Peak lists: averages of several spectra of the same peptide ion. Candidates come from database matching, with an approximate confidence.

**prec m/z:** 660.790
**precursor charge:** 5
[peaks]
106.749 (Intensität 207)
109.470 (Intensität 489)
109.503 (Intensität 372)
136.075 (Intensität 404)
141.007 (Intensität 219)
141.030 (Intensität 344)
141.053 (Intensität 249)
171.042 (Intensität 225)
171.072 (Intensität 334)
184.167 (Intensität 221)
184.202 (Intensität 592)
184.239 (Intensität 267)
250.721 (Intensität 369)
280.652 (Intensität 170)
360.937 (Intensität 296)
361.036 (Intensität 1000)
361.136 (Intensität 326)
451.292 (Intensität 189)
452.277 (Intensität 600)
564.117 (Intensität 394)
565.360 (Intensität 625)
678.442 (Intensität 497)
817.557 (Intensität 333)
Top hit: (itraq8)-FLILGGGSLLTYVSANSTGDVLPIK(itraq8)R
Estimated probability: 0.60
Other possibilities: -
Fragment assignments:
y4: 817.56
b1: 452.28
b2: 565.36
b3: 678.44
int. STGD: 361.14
immonium Y: 136.08

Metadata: Species: Arabidopsis thaliana. Fragmentation by HCD.